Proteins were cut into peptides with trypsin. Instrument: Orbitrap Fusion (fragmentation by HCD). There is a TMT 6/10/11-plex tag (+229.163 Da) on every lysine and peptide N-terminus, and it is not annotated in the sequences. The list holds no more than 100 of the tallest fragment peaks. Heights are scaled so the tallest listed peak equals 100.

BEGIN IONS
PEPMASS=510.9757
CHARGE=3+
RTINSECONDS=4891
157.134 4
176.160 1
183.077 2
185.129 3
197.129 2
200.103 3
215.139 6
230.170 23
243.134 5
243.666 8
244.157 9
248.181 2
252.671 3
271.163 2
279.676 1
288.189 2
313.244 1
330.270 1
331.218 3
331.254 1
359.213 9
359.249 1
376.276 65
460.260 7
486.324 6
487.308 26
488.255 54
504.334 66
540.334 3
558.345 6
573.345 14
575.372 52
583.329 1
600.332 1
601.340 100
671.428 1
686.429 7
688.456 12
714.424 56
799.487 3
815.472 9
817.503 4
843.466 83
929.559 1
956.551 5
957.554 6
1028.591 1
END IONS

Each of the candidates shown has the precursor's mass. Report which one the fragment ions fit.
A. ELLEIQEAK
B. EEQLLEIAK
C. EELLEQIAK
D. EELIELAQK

The answer is D. The counts of b and y ions that match are 4 for A, 3 for B, 8 for C and 13 for D.

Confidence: 0.99
Interpreted peaks:
157.134  int. LA-CO
185.129  int. LA
200.103  int. AQ
215.139  int. EL-CO
230.170  intact tag
243.134  int. EL
244.157  y_2-NH3(2+)
252.671  y_2(2+)
279.676  y_3-NH3(2+)
288.189  y_3(2+)
331.218  a_1
359.213  b_1
359.249  y_1-NH3
376.276  y_1
460.260  a_2
486.324  y_2-H2O
487.308  y_2-NH3
488.255  b_2
504.334  y_2
558.345  y_3-NH3
573.345  a_3
575.372  y_3
583.329  b_3-H2O
601.340  b_3
671.428  y_4-NH3
686.429  a_4
688.456  y_4
714.424  b_4
799.487  y_5-H2O
815.472  a_5
817.503  y_5
843.466  b_5
956.551  b_6